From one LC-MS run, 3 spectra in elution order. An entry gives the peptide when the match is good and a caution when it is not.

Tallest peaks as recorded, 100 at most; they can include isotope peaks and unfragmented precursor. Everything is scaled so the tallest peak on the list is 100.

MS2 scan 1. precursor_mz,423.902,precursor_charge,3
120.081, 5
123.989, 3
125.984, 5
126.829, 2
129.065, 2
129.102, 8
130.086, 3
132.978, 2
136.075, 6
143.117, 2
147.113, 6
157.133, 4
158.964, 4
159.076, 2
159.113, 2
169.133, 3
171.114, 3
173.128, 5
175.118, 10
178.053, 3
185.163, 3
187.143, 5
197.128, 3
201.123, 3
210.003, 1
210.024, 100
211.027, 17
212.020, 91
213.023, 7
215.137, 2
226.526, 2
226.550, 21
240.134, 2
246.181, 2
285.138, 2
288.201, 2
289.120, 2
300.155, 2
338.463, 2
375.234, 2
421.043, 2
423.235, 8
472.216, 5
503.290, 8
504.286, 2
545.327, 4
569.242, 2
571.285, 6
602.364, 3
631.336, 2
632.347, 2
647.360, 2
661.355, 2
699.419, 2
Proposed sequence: GREEVPVQISR
Certainty: strong
Other possibilities: -
Mods: none; Backbone bonds with an ion: 6 of 10; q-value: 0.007; Measured neutral mass: 1268.684 Da
Peak identities:
y1+	175.118
y3+	375.234
b4+	472.216
y4+	503.290
b5+	571.285
y5+	602.364
y6+	699.419

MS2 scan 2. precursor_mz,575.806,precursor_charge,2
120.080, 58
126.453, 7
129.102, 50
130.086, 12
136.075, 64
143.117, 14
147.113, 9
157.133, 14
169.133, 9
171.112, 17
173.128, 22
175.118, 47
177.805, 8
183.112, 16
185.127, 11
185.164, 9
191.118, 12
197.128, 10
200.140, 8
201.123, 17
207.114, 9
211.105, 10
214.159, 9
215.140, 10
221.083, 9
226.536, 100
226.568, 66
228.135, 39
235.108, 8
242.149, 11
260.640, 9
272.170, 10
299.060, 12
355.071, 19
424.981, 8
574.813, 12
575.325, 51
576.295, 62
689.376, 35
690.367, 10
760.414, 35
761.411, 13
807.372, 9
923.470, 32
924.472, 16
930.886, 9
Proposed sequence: none found
Measured neutral mass: 1149.597 Da

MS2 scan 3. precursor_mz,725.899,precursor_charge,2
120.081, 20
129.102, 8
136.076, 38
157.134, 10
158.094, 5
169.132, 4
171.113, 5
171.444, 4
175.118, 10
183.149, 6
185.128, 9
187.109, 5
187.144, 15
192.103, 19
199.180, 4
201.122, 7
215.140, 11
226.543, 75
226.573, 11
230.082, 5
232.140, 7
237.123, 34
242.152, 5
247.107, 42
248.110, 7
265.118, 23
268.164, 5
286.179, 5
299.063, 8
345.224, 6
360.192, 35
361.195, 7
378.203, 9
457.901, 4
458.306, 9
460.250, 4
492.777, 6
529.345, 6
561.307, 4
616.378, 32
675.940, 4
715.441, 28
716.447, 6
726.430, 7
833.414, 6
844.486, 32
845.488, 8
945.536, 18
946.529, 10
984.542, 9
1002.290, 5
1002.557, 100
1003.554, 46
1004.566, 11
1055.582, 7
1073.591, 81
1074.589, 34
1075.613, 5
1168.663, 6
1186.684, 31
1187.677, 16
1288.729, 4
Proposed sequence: unknown
Measured neutral mass: 1449.783 Da

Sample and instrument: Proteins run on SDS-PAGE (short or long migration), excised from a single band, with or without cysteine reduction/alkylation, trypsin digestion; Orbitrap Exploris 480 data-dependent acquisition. Sample conditions: material: tomb wall material. enzyme=trypsin. Tandem mass spectra were obtained on Orbitrap Exploris 480 by means of HCD fragmentation.